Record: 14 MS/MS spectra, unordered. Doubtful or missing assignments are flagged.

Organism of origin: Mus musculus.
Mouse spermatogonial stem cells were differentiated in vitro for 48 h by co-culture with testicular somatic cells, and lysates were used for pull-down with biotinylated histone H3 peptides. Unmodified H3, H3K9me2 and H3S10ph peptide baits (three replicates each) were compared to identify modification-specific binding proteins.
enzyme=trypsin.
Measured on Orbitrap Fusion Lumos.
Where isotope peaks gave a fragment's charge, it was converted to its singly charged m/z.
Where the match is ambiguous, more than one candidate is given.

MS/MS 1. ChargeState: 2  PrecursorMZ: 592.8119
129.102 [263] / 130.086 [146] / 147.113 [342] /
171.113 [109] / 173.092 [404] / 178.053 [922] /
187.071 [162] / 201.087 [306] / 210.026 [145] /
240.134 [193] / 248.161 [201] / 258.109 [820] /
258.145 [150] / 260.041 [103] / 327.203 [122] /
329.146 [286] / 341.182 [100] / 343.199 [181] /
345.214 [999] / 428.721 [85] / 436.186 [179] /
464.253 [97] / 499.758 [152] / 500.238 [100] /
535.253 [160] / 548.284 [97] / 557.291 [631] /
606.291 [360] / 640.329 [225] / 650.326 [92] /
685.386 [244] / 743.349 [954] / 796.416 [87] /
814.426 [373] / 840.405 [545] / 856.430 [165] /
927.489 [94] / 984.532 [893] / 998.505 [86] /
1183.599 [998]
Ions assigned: y1 (147.113); y2 (248.161); y3 (345.214); y5 (557.291); y6 (685.386); y6++ (343.199); y7 (814.426); y8++ (464.253); y9 (984.532); b2 (201.087); b3 (258.109); b5 (500.238); b8 (840.405); y1-H2O (129.102); y1-NH3 (130.086); y3-H2O (327.203); y7-H2O (796.416); y10-H2O++ (548.284); a2 (173.092); int(GL) (171.113); int(EG) (187.071); int(EK-H2O) (240.134); int(EK) (258.145); int(KPD) (341.182)
Peptide matches:
#1 AEGLEKPDPTK: very strong

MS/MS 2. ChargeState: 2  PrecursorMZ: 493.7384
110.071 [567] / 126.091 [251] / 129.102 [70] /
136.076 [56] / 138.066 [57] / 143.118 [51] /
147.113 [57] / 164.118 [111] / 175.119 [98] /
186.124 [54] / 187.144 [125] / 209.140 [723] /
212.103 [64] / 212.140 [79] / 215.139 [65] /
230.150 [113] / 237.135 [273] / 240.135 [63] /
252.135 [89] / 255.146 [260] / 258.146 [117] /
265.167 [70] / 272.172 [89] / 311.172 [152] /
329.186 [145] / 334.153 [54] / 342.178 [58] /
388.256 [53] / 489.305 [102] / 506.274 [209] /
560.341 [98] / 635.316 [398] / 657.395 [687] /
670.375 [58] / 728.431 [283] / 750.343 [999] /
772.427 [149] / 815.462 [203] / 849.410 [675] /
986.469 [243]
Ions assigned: y1 (175.119); y2 (272.172); y4 (506.274); y5 (635.316); y6 (750.343); y7 (849.410); b2 (237.135); y2-NH3 (255.146); y3-NH3 (342.178); b3-H2O (334.153); a2 (209.140); precursor (986.469); H immonium (110.071)
Peptide matches:
#1 HVDEFSPR: very strong

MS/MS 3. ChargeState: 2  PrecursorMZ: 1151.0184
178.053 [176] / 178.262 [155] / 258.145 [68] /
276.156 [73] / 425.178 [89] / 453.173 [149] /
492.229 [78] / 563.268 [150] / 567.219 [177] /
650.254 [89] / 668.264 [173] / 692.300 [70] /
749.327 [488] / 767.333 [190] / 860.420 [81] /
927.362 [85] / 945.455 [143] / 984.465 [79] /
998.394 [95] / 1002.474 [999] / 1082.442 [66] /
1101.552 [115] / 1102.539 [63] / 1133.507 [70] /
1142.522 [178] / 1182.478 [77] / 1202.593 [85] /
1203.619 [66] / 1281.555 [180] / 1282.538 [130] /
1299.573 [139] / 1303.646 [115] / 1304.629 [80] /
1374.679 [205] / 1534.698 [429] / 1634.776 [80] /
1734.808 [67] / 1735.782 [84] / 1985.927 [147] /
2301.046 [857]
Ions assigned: y2 (276.156); y4 (492.229); y5 (563.268); y7 (749.327); y9 (945.455); y10 (1002.474); y11 (1101.552); y12 (1202.593); y13 (1303.646); y14 (1374.679); y15 (1534.698); y17 (1734.808); y19 (1985.927); b4 (453.173); b5 (567.219); b6 (668.264); b7 (767.333); b8 (927.362); b9 (998.394); b12 (1299.573); y2-H2O (258.145); y10-H2O (984.465); b6-H2O (650.254); b11-H2O (1182.478); b12-H2O (1281.555); b12-NH3 (1282.538); a4 (425.178); precursor-NH3++ (1142.522); precursor (2301.046)
Peptide matches:
#1 DAEHNTVC[Carbamidomethyl]ATTVGPVGEASEEK: very strong

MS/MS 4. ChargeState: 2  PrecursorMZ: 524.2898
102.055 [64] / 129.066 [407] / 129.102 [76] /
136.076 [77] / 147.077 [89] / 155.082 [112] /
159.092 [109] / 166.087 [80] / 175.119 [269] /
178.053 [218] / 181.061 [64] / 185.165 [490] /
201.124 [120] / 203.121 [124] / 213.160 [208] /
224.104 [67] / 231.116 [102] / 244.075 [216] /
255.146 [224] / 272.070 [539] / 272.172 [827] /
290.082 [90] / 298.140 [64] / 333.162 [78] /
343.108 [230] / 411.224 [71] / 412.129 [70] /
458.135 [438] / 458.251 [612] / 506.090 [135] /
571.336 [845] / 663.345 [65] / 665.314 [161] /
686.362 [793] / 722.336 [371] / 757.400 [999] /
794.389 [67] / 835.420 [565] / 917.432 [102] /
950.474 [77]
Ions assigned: y5 (665.314); y5++ (333.162); y6 (722.336); y7 (835.420); b2 (213.160); y1-H2O (129.102); a2 (185.165); E immonium (102.055); Y immonium (136.076)
Peptide matches:
#1 LVLGPYEEK: strong

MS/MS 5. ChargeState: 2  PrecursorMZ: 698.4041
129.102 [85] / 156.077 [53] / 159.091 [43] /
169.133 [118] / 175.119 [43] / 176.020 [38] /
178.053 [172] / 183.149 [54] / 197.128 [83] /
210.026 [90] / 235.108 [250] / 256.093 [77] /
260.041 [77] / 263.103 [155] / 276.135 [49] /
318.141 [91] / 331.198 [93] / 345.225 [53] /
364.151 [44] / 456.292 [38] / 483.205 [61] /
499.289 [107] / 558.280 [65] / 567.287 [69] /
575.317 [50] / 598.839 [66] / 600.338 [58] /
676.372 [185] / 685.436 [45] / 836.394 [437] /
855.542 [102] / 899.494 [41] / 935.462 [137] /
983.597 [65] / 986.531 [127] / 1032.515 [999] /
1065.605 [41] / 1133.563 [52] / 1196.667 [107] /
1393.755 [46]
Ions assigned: y3 (331.198); y5 (499.289); y6 (600.338); y8 (899.494); y9 (986.531); y11 (1196.667); y11++ (598.839); b10 (1065.605); y1-H2O (129.102); W immonium (159.091)
Peptide matches:
#1 KAPLSWLTPAPSK: strong

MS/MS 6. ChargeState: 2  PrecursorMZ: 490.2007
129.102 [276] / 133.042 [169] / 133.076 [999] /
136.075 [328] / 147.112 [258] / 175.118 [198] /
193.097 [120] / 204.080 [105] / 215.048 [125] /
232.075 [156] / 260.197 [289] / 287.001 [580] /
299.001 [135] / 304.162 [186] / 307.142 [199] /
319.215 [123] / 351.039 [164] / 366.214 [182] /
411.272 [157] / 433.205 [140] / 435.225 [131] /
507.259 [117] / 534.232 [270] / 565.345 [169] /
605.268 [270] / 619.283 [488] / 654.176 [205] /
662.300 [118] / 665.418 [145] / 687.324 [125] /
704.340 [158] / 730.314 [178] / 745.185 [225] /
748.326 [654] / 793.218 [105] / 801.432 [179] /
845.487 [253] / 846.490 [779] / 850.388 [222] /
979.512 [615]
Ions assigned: y1 (175.118); y2 (304.162); y3 (433.205); y4 (619.283); y5 (748.326); b2 (232.075); y5-H2O (730.314); a2 (204.080); C(cam) immonium (133.042)
Peptide matches:
#1 AC[Carbamidomethyl]EWEER: very strong

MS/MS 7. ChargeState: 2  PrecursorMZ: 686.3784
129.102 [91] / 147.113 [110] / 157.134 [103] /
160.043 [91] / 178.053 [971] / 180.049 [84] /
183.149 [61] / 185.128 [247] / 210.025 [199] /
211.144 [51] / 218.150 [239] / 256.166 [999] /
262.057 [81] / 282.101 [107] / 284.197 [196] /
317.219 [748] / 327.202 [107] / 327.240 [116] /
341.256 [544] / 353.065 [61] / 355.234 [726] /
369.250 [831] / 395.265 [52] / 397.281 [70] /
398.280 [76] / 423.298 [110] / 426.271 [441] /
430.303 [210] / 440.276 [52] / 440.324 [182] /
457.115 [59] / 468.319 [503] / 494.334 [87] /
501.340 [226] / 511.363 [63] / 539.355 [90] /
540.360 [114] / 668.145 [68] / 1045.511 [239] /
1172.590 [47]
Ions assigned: y1 (147.113); y11 (1045.511); b3 (327.240); y1-H2O (129.102); b2-NH3 (211.144)
Peptide matches:
#1 KVVPLEADGGTTGK: weak

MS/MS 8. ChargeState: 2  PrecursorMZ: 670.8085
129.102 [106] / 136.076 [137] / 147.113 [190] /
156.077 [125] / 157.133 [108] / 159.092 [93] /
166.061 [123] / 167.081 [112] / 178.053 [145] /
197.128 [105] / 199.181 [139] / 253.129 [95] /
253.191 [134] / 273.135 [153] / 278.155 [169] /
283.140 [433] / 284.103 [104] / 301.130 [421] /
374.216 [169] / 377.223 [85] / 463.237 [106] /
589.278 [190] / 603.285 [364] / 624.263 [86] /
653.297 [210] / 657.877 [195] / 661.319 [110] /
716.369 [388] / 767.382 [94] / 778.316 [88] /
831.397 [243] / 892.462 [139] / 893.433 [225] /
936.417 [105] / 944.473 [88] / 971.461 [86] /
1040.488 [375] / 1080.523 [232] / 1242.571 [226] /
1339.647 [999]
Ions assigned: y1 (147.113); y2 (278.155); y3 (377.223); y8 (1040.488); y9++ (589.278); b2 (301.130); b6 (778.316); y1-H2O (129.102); a2 (273.135); Y immonium (136.076); W immonium (159.092)
Peptide matches:
#1 YHFNESWVMK: very strong

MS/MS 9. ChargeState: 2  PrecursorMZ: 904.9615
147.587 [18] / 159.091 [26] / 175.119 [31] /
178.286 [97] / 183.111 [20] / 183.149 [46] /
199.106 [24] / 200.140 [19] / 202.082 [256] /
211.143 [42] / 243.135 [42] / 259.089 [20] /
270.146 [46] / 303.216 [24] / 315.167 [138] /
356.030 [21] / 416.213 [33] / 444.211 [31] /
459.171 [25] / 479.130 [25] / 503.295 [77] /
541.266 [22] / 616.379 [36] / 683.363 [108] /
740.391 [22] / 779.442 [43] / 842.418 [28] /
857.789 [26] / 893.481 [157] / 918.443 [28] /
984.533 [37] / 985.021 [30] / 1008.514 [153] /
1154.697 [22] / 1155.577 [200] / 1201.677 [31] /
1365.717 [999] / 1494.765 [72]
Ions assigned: y1 (175.119); y4 (503.295); y5 (616.379); y6 (779.442); y7 (893.481); y8 (1008.514); y9 (1155.577); y11 (1365.717); y11++ (683.363); y12 (1494.765); b2 (202.082); b3 (315.167); b4 (444.211); b5 (541.266); a4 (416.213); int(PL-CO) (183.149); int(PL) (211.143); int(LE) (243.135)
Peptide matches:
#1 SNLEPLFDNYITNLR: very strong

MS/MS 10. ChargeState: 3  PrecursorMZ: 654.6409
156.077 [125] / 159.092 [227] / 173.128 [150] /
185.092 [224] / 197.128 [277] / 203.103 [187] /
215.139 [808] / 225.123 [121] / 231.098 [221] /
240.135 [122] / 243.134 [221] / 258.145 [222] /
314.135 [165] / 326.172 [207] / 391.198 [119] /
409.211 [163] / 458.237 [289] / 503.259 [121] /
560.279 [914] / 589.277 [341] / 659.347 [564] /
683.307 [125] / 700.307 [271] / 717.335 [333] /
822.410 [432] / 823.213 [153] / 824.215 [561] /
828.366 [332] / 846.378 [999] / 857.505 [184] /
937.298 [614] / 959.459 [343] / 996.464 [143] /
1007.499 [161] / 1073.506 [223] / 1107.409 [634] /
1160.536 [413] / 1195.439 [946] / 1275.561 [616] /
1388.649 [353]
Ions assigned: y4 (458.237); y5 (589.277); y6 (717.335); y7 (846.378); y8 (959.459); y9 (1073.506); y10 (1160.536); y11 (1275.561); y12 (1388.649); b2 (243.134); y6-NH3 (700.307); y7-H2O (828.366); b2-H2O (225.123); b3-H2O (326.172); a2 (215.139); int(TT-H2O) (185.092); int(TT) (203.103); int(TE) (231.098)
Peptide matches:
#1 ELTTEIDSNIEQMSSHK: very strong

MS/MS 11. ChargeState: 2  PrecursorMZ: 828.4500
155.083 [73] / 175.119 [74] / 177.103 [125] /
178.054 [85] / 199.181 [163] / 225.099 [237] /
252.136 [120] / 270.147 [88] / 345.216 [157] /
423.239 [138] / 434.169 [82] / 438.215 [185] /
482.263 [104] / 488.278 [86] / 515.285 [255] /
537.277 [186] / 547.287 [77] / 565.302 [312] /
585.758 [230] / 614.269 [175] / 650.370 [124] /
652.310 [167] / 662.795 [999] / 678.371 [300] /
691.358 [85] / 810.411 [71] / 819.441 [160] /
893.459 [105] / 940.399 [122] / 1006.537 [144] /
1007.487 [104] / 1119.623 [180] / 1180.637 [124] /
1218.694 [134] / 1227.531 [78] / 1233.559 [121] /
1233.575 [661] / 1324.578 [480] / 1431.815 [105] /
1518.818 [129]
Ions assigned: y6 (691.358); y8 (893.459); y9 (1006.537); y10 (1119.623); y11 (1218.694); y13 (1431.815); y14 (1518.818); b2 (225.099); b4 (438.215); b5 (537.277); b6 (650.370); precursor-H2O++ (819.441)
Peptide matches:
#1 HSNVVILTTSNITEK: very strong

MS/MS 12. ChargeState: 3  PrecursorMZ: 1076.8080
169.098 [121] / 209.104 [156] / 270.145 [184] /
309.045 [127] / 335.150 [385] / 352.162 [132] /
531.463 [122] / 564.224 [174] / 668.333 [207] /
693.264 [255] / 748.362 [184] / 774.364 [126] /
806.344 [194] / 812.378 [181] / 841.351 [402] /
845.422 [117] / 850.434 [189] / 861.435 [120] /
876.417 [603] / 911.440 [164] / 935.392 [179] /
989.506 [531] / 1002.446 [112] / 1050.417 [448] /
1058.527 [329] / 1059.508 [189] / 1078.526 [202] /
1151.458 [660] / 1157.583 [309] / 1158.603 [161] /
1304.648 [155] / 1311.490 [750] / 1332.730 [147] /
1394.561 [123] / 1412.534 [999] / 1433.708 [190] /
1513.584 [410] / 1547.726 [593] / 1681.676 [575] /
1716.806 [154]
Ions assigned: y2 (335.150); y4 (564.224); y5 (693.264); y6 (806.344); y7 (935.392); y8 (1050.417); y9 (1151.458); y10 (1311.490); y11 (1412.534); y12 (1513.584); y14 (1681.676); y14++ (841.351); b2 (209.104); b7 (748.362); b8 (876.417); b9 (989.506); b12 (1304.648); b13 (1433.708); b14 (1547.726); b14++ (774.364); b10-H2O (1058.527); b10-NH3 (1059.508); b11-H2O (1157.583); int(PA) (169.098); int(PAT) (270.145)
Peptide matches:
#1 AHPIEEAQLSVEENPATTC[Carbamidomethyl]TDELENDC[Carbamidomethyl]R: very strong

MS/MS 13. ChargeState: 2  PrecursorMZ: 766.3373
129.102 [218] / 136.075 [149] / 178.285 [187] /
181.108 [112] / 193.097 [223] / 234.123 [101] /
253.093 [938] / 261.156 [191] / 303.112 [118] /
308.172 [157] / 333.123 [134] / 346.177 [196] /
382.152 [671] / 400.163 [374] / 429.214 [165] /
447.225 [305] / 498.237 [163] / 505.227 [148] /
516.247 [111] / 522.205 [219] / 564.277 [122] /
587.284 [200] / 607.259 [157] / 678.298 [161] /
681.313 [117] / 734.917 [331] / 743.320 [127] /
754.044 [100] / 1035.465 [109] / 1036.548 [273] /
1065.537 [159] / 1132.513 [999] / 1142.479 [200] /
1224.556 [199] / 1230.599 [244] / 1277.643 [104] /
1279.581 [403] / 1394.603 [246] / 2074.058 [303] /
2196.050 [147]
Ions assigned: y2 (261.156); y4 (505.227); y9 (1035.465); y10 (1132.513); y11 (1279.581); y12 (1394.603); b2 (253.093); b3 (400.163); b10 (1142.479); y1-H2O (129.102); b3-H2O (382.152)
Peptide matches:
#1 HDFPSENSLDENK: very strong

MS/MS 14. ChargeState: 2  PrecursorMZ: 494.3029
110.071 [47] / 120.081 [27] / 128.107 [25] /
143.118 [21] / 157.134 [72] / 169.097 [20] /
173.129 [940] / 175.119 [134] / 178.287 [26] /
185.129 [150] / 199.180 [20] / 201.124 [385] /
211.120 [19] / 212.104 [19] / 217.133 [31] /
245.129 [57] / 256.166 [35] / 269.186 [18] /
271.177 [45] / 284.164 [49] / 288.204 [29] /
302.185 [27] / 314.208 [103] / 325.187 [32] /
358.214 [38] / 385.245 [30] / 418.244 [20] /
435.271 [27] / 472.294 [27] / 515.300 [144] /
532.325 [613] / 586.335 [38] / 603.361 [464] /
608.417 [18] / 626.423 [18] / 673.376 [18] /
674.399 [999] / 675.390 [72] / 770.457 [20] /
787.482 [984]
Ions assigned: y1 (175.119); y2 (288.204); y3 (435.271); y4 (532.325); y5 (603.361); y5++ (302.185); y6 (674.399); y7 (787.482); b2 (201.124); b3 (314.208); b4 (385.245); y2-NH3 (271.177); y3-NH3 (418.244); y4-NH3 (515.300); y5-NH3 (586.335); y7-NH3 (770.457); a2 (173.129); int(IA-CO) (157.134); int(AP) (169.097); int(IA) (185.129); int(PF-CO) (217.133); int(PF) (245.129); int(IAA) (256.166); int(PFL) (358.214); F immonium (120.081)
Peptide matches:
#1 SIIAAPFLR: very strong